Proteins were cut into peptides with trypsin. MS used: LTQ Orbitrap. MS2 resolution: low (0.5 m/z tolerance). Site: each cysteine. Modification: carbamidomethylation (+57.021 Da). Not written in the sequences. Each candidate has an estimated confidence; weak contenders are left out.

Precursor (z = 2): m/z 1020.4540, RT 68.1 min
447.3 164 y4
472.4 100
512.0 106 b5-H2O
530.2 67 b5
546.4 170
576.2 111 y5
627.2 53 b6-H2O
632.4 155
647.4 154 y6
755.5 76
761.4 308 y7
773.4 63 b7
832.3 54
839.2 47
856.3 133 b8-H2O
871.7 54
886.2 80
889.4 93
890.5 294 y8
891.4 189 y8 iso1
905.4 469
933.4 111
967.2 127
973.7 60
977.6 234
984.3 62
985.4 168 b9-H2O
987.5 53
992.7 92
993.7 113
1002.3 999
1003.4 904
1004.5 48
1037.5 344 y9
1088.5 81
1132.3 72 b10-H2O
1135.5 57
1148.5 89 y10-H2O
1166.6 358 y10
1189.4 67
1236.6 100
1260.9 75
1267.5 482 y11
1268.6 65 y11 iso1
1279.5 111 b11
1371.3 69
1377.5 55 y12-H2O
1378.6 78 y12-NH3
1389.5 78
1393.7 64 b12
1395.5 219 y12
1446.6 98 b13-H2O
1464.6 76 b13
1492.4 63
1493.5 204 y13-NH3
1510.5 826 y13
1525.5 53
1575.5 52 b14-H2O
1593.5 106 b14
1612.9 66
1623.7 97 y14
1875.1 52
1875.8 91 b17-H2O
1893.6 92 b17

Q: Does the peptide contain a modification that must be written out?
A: Modifications to report: none.

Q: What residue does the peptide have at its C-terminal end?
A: Lysine [K].

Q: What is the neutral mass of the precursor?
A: 2038.893 Da. Working: subtract the proton mass 1.00728 from the m/z, then multiply by 2.

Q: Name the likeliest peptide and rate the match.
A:
1. EESAIDQTEFENAESNVK	0.99

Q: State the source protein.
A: Rab guanine nucleotide exchange factor SEC2 (SEC2, P17065), residues 678 to 695.

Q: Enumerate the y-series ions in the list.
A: y4, y5, y6, y7, y8, y9, y10, y11, y12, y13 and y14.

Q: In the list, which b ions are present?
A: b5, b7, b11, b12, b13, b14 and b17.

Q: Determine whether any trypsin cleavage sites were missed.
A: Zero missed sites.